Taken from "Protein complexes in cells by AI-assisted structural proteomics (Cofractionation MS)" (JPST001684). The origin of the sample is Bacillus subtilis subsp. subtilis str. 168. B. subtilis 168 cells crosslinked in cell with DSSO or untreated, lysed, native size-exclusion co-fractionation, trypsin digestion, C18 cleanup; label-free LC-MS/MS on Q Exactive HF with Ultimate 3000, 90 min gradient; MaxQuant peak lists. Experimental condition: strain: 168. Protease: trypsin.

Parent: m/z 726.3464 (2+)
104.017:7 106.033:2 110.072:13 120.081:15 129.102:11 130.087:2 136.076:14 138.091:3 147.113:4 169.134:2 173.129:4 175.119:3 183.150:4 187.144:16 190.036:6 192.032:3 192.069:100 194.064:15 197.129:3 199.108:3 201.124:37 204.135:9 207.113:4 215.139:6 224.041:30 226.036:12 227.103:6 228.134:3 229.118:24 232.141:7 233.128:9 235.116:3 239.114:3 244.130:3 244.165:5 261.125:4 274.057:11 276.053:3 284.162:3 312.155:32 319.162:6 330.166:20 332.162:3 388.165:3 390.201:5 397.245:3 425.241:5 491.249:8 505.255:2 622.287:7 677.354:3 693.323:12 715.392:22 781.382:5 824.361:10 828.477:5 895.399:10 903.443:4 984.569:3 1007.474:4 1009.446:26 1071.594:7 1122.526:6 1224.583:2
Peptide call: DLTINAMAMTADGK (very high)
Modified residues: none
Precursor mass error: -0.9 ppm
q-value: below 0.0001
Species: Bacillus subtilis
Observed mass: 1450.678 Da
Order taken from the database: D1-L2
Fragment ions:
  147.113 y_1
  204.135 y_2
  319.162 y_3
  390.201 y_4
  491.249 y_5
  622.287 y_6
  693.323 y_7
  824.361 y_8
  895.399 y_9
  1009.446 y_10
  1122.526 y_11
  229.118 b_2
  330.166 b_3
  129.102 y_1-H2O
  130.087 y_1-NH3
  312.155 b_3-H2O
  425.241 b_4-H2O
  201.124 a_2
  388.165 int. NAMA